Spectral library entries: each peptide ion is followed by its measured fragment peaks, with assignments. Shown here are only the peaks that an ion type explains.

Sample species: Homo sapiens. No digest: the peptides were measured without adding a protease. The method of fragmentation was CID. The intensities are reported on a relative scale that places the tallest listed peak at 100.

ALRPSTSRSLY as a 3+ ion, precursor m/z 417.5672
<peaks>
mz:136.076 ab:3 Y immonium
mz:157.133 ab:2 a2
mz:182.082 ab:14 y1
mz:185.129 ab:2 b2
mz:263.162 ab:2 b5++
mz:304.681 ab:6 b6-H2O++
mz:313.169 ab:2 y5++
mz:313.685 ab:5 b6++
mz:348.196 ab:2 b7-H2O++
mz:357.206 ab:3 b7++
mz:363.693 ab:3 y6++
mz:411.564 ab:2 parent-H2O+++
mz:435.253 ab:3 b8++
mz:478.769 ab:3 b9++
mz:526.306 ab:7 b10-H2O++
mz:533.786 ab:37 y9++
mz:535.310 ab:100 b10++
mz:538.297 ab:3 y4
mz:590.328 ab:6 y10++
mz:625.330 ab:8 y5
</peaks>
Conf.: very high